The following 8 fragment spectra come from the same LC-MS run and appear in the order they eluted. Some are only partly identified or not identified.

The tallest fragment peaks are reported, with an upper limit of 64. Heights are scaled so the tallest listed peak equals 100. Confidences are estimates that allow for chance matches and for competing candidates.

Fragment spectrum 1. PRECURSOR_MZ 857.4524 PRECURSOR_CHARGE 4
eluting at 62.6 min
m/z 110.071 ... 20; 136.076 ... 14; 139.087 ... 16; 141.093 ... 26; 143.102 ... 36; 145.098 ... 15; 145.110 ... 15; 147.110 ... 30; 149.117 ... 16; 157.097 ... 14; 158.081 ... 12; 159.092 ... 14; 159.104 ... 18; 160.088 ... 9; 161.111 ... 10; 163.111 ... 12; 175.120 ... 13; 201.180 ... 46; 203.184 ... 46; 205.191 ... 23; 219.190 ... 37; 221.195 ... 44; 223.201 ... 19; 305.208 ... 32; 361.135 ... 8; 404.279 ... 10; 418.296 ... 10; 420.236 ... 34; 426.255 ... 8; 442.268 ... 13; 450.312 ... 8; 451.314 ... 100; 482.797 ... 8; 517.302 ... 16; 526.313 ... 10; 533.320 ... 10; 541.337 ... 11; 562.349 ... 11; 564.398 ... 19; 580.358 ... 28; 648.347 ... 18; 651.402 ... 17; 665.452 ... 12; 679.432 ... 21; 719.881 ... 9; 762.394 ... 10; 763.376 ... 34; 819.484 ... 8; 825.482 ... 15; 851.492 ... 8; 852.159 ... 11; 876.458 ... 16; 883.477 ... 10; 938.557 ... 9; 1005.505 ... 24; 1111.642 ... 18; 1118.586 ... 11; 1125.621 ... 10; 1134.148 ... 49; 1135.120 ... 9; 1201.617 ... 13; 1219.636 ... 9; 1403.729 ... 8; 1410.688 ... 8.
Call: [iTRAQ8plex]-HVGPGVLSMANAGPNTNGSQFFIC[Carbamidomethyl]TIK[iTRAQ8plex] selected as M+1
Match confidence: 0.65
Other contenders: [iTRAQ8plex]-HVGPGVLSMANAGPNTN[Deamidated]GSQFFIC[Carbamidomethyl]TIK[iTRAQ8plex] (0.15); another sequence or form (0.20)
Observed mass: 3425.780 Da (M+1 peak)
Fragment annotation, taking the likeliest candidate: y1 at 451.31, y2 at 564.40, y3 at 665.45, y4 at 825.48, y5 at 938.56, b1 at 442.27, b2 at 541.34, b6 at 851.49, b6(2+) at 426.26, b7(2+) at 482.80, b8(2+) at 526.31, b12(2+) at 719.88, b3-H2O at 580.36, b8-H2O(2+) at 517.30, imm. H at 110.07, intact tag at 305.21

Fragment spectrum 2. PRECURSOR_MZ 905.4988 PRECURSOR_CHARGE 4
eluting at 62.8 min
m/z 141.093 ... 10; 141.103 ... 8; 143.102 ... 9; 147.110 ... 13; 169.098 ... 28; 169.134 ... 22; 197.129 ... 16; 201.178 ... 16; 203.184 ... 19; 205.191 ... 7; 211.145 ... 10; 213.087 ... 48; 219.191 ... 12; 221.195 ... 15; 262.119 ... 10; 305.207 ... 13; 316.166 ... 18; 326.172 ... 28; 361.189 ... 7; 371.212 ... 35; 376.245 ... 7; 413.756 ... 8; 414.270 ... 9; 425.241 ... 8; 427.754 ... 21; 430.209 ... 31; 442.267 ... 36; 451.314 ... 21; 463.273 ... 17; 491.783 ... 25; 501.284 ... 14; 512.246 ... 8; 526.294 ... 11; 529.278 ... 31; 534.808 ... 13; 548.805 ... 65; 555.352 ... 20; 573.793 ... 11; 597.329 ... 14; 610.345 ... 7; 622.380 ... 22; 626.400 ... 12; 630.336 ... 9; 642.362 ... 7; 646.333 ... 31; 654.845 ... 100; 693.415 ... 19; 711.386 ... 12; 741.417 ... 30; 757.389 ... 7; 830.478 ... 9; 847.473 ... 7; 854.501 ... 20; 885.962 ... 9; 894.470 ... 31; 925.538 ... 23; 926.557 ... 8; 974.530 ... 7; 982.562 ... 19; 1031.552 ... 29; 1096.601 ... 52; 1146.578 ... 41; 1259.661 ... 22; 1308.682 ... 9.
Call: [iTRAQ8plex]-HIADLAGNPDLVLPVPAFNVIN[Deamidated]GGSHAGNK[iTRAQ8plex] selected as M+2
Match confidence: 0.90
Observed mass: 3617.966 Da (M+2 peak)
Fragment annotation: y1 at 451.31, y3 at 622.38, y4 at 693.42, y5 at 830.48, y7 at 974.53, y8 at 1031.55, y9 at 1146.58, y9(2+) at 573.79, y10 at 1259.66, y10(2+) at 630.34, y15(2+) at 894.47, b1 at 442.27, b2 at 555.35, b4 at 741.42, b4(2+) at 371.21, b5 at 854.50, b5(2+) at 427.75, b6 at 925.54, b6(2+) at 463.27, b7 at 982.56, b7(2+) at 491.78, b8 at 1096.60, b8(2+) at 548.81, b9(2+) at 597.33, b10 at 1308.68, b10(2+) at 654.85, b11(2+) at 711.39, y15-NH3(2+) at 885.96, b10-NH3(2+) at 646.33, internal PA-CO at 141.10, internal PA at 169.10, internal PV-CO at 169.13, internal PV at 197.13, internal LP at 211.15, internal PD at 213.09, internal FN at 262.12, internal PAF at 316.17, internal PDL at 326.17, internal FNV at 361.19, internal PDLV at 425.24, internal PAFN at 430.21, internal PAFNV at 529.28, internal PAFNVI at 642.36

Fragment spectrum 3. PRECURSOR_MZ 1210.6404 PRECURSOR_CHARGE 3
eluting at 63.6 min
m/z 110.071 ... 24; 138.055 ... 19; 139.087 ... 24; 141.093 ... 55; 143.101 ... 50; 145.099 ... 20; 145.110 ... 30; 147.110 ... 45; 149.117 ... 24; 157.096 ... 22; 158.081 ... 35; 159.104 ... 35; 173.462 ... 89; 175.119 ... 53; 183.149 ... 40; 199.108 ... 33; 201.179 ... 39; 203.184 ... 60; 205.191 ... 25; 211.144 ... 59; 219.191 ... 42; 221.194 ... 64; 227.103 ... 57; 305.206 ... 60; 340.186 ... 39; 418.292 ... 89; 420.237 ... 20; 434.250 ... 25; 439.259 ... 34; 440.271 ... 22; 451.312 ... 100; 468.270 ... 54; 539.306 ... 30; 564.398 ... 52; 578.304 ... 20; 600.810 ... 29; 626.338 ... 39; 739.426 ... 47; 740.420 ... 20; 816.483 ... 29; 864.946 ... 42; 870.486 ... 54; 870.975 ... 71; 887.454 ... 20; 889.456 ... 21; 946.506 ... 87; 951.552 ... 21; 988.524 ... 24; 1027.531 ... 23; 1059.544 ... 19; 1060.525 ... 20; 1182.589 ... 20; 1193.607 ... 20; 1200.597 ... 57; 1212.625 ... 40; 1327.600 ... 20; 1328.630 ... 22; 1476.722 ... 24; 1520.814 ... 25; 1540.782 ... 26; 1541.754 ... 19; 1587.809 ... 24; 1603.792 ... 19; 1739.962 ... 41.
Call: [iTRAQ8plex]-YASIC[Carbamidomethyl]QQN[Deamidated]GIVPIVEPEILPDGDHDLK[iTRAQ8plex]
Match confidence: 0.75
Other contenders: [iTRAQ8plex]-YASIC[Carbamidomethyl]QQNGIVPIVEPEILPDGDHDLK[iTRAQ8plex] selected as M+1 (0.10); another sequence or form (0.15)
Observed mass: 3628.899 Da
Fragment annotation, taking the likeliest candidate: y1 at 451.31, y2 at 564.40, y4 at 816.48, y6 at 988.52, y8 at 1200.60, y8(2+) at 600.81, b1 at 468.27, b2 at 539.31, b3 at 626.34, b4 at 739.43, b6 at 1027.53, b9 at 1327.60, y8-H2O at 1182.59, a1 at 440.27, imm. H at 110.07

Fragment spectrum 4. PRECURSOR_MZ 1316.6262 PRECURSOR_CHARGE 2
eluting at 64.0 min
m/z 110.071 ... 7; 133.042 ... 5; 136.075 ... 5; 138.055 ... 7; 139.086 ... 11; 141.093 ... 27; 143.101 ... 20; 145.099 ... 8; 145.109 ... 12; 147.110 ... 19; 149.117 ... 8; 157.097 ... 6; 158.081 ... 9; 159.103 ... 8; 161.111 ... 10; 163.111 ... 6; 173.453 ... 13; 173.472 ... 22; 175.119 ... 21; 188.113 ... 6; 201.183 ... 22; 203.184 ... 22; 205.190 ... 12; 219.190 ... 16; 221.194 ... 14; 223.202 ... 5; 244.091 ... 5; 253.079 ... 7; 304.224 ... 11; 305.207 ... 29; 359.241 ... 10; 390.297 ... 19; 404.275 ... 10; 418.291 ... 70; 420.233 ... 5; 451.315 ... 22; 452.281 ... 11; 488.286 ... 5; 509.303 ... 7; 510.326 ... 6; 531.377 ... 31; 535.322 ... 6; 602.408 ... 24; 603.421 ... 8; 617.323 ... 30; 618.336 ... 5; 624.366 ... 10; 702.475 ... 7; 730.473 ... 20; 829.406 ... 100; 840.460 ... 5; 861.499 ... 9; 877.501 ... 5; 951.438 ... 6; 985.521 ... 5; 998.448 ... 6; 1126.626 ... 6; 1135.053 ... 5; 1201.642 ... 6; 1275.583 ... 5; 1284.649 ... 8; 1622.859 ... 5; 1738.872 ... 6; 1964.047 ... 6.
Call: [iTRAQ8plex]-ILAQM[Oxidation]TGTEYMQDPDEEALR selected as M+1
Match confidence: 0.55
Other contenders: [iTRAQ8plex]-ILAQMTGTEYM[Oxidation]QDPDEEALR selected as M+1 (0.45)
Observed mass: 2631.238 Da (M+1 peak)
Fragment annotation, taking the likeliest candidate: y1 at 175.12, y3 at 359.24, y4 at 488.29, y5 at 617.32, y7 at 829.41, b1 at 418.29, b2 at 531.38, b3 at 602.41, b4 at 730.47, b5 at 877.50, a1 at 390.30, a4 at 702.48, imm. Y at 136.08

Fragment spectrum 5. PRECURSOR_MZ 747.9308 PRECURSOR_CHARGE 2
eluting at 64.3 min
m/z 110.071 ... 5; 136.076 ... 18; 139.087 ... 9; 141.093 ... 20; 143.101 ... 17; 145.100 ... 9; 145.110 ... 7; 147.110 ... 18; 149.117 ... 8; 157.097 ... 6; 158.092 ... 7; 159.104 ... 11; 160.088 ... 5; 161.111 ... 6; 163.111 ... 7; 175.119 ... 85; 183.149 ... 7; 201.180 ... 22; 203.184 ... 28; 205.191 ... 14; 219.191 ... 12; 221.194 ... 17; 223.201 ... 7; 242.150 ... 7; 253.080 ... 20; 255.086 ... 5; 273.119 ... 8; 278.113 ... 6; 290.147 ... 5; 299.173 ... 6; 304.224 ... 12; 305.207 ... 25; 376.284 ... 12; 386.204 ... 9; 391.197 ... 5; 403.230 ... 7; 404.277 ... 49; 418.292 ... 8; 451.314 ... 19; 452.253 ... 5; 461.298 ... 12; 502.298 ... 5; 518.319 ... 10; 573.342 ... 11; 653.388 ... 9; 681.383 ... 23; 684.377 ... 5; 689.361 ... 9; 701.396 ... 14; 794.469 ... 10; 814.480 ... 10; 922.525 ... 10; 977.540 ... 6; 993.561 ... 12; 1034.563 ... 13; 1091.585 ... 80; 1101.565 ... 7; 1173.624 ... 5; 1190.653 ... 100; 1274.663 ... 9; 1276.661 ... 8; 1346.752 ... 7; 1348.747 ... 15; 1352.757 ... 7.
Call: [iTRAQ8plex]-VGGYIQAVLDR
Match confidence: 0.99
Observed mass: 1493.847 Da
Fragment annotation: y1 at 175.12, y2 at 290.15, y3 at 403.23, y4 at 502.30, y5 at 573.34, y6 at 701.40, y7 at 814.48, y8 at 977.54, y9 at 1034.56, y10 at 1091.59, b1 at 404.28, b2 at 461.30, b3 at 518.32, b4 at 681.38, b5 at 794.47, b6 at 922.53, b7 at 993.56, y1-NH3 at 158.09, y2-NH3 at 273.12, y3-NH3 at 386.20, y6-NH3 at 684.38, a1 at 376.28, a4 at 653.39, internal IQ at 242.15, internal GGY at 278.11, internal QAV at 299.17, internal GGYI at 391.20, imm. Y at 136.08

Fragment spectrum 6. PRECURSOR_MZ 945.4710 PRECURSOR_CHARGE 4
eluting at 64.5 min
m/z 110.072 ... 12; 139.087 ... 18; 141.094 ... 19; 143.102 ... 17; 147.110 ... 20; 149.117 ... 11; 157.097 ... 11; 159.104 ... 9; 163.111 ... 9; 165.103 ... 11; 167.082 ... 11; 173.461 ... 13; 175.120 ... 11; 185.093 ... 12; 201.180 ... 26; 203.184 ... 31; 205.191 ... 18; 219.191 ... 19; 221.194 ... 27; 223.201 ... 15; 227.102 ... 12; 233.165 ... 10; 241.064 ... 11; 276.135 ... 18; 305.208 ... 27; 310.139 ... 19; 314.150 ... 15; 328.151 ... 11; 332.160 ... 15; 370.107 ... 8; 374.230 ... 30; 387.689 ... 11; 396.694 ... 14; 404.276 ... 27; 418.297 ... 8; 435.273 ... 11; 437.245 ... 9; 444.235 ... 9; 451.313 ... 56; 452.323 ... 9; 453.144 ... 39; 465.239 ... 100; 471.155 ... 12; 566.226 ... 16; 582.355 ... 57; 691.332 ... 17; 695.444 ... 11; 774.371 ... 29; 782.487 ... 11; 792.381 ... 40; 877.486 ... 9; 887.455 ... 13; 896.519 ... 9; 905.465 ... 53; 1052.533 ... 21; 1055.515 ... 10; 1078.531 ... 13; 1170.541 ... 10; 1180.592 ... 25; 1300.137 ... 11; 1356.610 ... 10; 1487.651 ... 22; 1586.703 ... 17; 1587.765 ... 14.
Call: [iTRAQ8plex]-C[Carbamidomethyl]PETLFQPSFIGME[Dehydrated]SAGIHETTYNSIMK[iTRAQ8plex]
Match confidence: 0.10
Other contenders: [iTRAQ8plex]-C[Carbamidomethyl]PETLFQPSFIGMESAGIHE[Dehydrated]TTYNSIMK[iTRAQ8plex] (0.10); [iTRAQ8plex]-C[Carbamidomethyl]PETLFQPSFIGMES[Dehydrated]AGIHETTYNSIMK[iTRAQ8plex] (0.05); another sequence or form (0.75)
Observed mass: 3777.855 Da
Fragment annotation, taking the likeliest candidate: y1 at 451.31, y2 at 582.36, y3 at 695.44, y5 at 896.52, y21(2+) at 1300.14, b1 at 465.24, b3 at 691.33, b4 at 792.38, b5 at 905.47, b6 at 1052.53, b7 at 1180.59, b4-H2O at 774.37, b5-H2O at 887.46, a1 at 437.25, internal PET-H2O at 310.14, internal PSF-H2O at 314.15, internal PET at 328.15, internal PSF at 332.16, imm. H at 110.07

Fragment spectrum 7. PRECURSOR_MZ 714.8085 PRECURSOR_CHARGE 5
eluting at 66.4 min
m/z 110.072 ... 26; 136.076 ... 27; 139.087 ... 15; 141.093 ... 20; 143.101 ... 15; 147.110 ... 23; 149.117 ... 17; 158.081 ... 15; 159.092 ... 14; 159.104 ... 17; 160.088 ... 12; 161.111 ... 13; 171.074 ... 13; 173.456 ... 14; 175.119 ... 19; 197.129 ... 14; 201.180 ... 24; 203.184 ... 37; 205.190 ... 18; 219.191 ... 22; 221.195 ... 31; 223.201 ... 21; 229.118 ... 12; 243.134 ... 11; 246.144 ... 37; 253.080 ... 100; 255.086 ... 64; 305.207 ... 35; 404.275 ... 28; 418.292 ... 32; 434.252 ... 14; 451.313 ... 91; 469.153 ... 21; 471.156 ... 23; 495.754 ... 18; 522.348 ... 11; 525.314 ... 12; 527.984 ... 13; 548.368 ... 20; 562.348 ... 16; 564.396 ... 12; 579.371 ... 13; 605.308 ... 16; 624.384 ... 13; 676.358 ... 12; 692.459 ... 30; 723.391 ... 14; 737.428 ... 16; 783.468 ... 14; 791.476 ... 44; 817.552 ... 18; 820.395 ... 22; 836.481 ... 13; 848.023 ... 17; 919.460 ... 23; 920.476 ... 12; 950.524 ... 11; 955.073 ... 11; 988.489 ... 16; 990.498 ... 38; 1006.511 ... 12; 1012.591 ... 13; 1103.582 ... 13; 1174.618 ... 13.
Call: [iTRAQ8plex]-EGNASGVSLLEALDTILPPTRPTDK[iTRAQ8plex]PLR selected as M+1
Match confidence: 0.90
Observed mass: 3569.006 Da (M+1 peak)
Fragment annotation: y1 at 175.12, y4 at 817.55, y11(2+) at 791.48, y11(3+) at 527.98, y12(2+) at 848.02, y14(2+) at 955.07, y15(2+) at 1012.59, b1 at 434.25, b3 at 605.31, b4 at 676.36, b6 at 820.40, b7 at 919.46, b8 at 1006.51, b8-H2O at 988.49

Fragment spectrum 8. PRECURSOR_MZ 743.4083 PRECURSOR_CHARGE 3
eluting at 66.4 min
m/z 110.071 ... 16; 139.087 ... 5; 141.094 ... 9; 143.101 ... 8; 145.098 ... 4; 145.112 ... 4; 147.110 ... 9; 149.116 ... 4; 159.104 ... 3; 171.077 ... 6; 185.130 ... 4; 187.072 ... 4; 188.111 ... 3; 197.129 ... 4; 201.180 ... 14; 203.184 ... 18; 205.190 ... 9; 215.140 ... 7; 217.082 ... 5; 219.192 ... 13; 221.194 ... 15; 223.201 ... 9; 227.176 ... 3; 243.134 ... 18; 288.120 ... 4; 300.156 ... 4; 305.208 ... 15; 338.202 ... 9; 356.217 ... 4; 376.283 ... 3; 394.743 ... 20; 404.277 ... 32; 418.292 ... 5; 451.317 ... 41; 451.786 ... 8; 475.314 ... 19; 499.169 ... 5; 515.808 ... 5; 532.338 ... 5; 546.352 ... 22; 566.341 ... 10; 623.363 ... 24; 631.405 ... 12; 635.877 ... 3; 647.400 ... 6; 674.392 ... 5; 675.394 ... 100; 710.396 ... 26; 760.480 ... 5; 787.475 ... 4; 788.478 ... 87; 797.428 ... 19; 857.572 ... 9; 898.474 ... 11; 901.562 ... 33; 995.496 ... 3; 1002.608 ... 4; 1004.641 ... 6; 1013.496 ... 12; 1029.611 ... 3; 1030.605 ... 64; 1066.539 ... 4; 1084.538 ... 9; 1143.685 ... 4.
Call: [iTRAQ8plex]-VAAEILEIADTSSGDK[iTRAQ8plex] selected as M+1
Match confidence: 0.99
Observed mass: 2227.203 Da (M+1 peak)
Fragment annotation: y1 at 451.32, y2 at 566.34, y3 at 623.36, y4 at 710.40, y5 at 797.43, y6 at 898.47, y7 at 1013.50, y8 at 1084.54, b1 at 404.28, b2 at 475.31, b3 at 546.35, b4 at 675.39, b5 at 788.48, b6 at 901.56, b7 at 1030.61, b8 at 1143.69, y7-H2O at 995.50, a1 at 376.28, a4 at 647.40, a5 at 760.48, a7 at 1002.61, internal AD at 187.07, internal EI-CO at 215.14, internal DT at 217.08, internal IL at 227.18, internal EI at 243.13, internal ADT at 288.12, internal IAD at 300.16, internal EIL at 356.22

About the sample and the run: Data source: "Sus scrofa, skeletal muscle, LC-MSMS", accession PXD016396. In terms of species, the sample is from Sus scrofa domesticus. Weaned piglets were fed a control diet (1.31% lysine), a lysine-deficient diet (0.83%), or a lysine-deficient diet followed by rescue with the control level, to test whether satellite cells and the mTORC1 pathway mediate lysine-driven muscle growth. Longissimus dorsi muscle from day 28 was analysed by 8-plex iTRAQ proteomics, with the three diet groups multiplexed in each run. Recorded for this sample: run type: fraction series; strain: Duroc x Landrace x Large White crossbred; material: longissimus dorsi skeletal muscle; multiplexed diets: control (1.31% lysine), lysine deficiency (0.83% lysine), lysine rescue, pooled reference; fraction: 10. Digested with trypsin. Spectra from Orbitrap Fusion, fragmentation method HCD.